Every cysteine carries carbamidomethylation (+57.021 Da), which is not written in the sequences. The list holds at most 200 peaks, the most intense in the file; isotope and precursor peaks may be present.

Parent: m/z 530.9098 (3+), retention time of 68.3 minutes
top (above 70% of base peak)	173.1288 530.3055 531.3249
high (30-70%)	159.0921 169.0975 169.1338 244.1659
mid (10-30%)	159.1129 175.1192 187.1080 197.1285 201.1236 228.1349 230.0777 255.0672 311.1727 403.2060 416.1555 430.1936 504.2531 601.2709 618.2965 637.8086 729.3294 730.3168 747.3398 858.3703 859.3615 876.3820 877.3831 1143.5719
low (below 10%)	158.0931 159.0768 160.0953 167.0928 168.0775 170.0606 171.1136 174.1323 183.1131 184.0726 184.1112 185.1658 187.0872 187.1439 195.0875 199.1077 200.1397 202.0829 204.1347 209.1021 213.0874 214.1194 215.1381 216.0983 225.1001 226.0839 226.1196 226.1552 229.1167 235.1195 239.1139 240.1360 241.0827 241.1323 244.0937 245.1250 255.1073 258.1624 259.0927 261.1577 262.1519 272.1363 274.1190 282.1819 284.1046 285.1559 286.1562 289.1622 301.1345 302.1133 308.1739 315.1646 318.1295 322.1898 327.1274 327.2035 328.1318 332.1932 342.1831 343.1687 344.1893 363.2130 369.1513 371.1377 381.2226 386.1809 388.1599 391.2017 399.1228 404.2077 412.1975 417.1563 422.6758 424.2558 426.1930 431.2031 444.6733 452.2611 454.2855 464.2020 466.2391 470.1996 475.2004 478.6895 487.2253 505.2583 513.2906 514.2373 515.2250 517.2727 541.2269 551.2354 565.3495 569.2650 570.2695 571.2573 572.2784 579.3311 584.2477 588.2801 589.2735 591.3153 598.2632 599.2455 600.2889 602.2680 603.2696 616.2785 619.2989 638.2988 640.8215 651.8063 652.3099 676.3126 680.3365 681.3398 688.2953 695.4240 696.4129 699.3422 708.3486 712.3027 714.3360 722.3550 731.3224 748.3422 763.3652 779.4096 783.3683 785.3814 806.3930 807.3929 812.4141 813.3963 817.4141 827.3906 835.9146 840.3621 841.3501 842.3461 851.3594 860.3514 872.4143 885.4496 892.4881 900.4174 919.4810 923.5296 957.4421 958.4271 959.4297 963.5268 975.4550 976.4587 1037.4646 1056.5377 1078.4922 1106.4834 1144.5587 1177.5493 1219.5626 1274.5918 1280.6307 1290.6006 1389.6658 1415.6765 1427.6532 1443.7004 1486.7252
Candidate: SINDWVEENTNNR (confident)
Modifications: none
Chemical formula: C65H99N21O26
Precursor mass error: +0.4 ppm
Explained intensity: 42%
Backbone bonds with an ion: 11 of 12
Observed mass: 1589.708 Da
Residues the ladder does not order: S1-I2
Assigned peaks:
- y1-NH3, 158.0931
- imm(W), 159.0921
- imm(W) M+1, 160.0953
- a2, 173.1288
- a2 M+1, 174.1323
- y1, 175.1192
- b2-H2O, 183.1131
- int(IN-CO), 200.1397
- b2, 201.1236
- int(ND-CO), 202.0829
- int(NT), 216.0983
- int(EN-H2O), 226.0839
- int(IN), 228.1349
- int(VE), 229.1167
- int(ND), 230.0777
- int(EE-H2O), 241.0827
- int(EN), 244.0937
- int(WV-CO), 258.1624
- int(EE), 259.0927
- y2-NH3, 272.1363
- int(DW-CO), 274.1190
- int(WV), 286.1562
- y2, 289.1622
- int(DW), 302.1133
- b3, 315.1646
- y3-NH3, 386.1809
- y3, 403.2060
- y3 M+1, 404.2077
- int(NDW), 416.1555
- int(NDW) M+1, 417.1563
- y10+++, 426.1930
- b4, 430.1936
- y11+++, 464.2020
- y4-NH3, 487.2253
- y4, 504.2531
- y4 M+1, 505.2583
- int(NDWV), 515.2250
- a5, 588.2801
- b5-H2O, 598.2632
- b5-NH3, 599.2455
- y5-H2O, 600.2889
- y5-NH3, 601.2709
- b5, 616.2785
- y5, 618.2965
- y5 M+1, 619.2989
- y6-H2O, 729.3294
- y6-NH3, 730.3168
- y6-NH3 M+1, 731.3224
- y6, 747.3398
- y6 M+1, 748.3422
- y7-H2O, 858.3703
- y7-NH3, 859.3615
- y7, 876.3820
- y7 M+1, 877.3831
- y8-H2O, 957.4421
- y8-NH3, 958.4271
- y8-NH3 M+1, 959.4297
- y8, 975.4550
- y8 M+1, 976.4587

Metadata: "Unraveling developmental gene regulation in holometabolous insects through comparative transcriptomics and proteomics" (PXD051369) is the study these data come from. This sample is of Bombyx mori origin. Recorded for this sample: material: whole animal; time: egg, freshly laid (white); stage: egg. Enzyme: trypsin. Instrument used: Orbitrap Exploris 480. Fragmentation used: HCD.